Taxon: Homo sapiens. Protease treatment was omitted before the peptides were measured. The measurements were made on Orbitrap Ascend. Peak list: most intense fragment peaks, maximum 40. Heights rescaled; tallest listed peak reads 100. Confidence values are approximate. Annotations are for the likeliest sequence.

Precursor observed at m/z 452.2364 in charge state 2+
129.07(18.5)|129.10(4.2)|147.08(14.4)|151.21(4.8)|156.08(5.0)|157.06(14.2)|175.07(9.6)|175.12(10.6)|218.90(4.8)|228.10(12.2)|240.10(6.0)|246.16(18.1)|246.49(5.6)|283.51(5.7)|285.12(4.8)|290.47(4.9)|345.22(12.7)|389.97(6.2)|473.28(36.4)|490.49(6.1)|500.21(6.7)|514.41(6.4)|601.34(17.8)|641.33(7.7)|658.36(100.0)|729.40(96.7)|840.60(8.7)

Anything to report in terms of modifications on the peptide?
None.

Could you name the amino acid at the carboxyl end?
Arginine (R)

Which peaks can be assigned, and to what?
y_1 175.12 | y_2 246.16 | y_3 345.22 | y_4 473.28 | y_5 601.34 | y_6 658.36 | y_7 729.40 | b_2 175.07 | y_6-17 641.33 | b_2-18 157.06 | b_3-18 228.10 | b_4-18 285.12 | a_2 147.08 | internal AG 129.07

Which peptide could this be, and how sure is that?
SSAGQQVAR
Estimated confidence: 99%

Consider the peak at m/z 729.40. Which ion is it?
m/z 729.40 is assigned as y_7, that is, the last 7 residues (AGQQVAR), charge 1+.